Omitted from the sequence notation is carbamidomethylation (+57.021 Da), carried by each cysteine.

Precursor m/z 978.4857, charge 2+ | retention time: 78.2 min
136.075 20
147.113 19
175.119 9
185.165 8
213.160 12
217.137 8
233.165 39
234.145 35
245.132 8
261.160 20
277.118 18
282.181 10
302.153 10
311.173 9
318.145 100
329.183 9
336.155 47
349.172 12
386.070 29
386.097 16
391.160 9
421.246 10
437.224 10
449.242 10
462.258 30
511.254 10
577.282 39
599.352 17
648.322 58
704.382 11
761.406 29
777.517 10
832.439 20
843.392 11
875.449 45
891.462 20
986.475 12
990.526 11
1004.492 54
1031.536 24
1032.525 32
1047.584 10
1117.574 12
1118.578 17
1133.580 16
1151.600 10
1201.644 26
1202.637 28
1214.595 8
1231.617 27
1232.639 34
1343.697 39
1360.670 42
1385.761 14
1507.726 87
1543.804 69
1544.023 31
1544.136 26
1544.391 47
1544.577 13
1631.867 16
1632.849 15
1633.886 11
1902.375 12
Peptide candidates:
1. TSFIFENIENLADLDSK: very strong, 99%
Precursor mass error: +2.3 ppm | Intensity explained: 50% | Bonds covered: 14 of 16 | Neutral mass: 1954.957 Da | Specificity: one end was not made by the enzyme | Residues the ladder does not order: T1-F3
Ion assignments: y1 (147.113) | y2 (234.145) | y3 (349.172) | y4 (462.258) | y5 (577.282) | y6 (648.322) | y7 (761.406) | y8 (875.449) | y9 (1004.492) | y10 (1117.574) | y11 (1231.617) | y12 (1360.670) | y13 (1507.726) | b3 (336.155) | b4 (449.242) | y9-H2O (986.475) | y11-NH3 (1214.595) | b3-H2O (318.145) | a4 (421.246) | internal FI-CO (233.165) | internal FI (261.160) | internal FE (277.118) | internal FEN (391.160)

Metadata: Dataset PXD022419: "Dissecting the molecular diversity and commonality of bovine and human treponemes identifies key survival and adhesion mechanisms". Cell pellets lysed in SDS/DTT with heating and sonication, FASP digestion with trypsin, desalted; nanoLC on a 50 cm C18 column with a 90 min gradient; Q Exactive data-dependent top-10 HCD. The sample: organism: Treponema phagedenis; material: cell pellet. Protease: trypsin. MS/MS acquired on Q Exactive.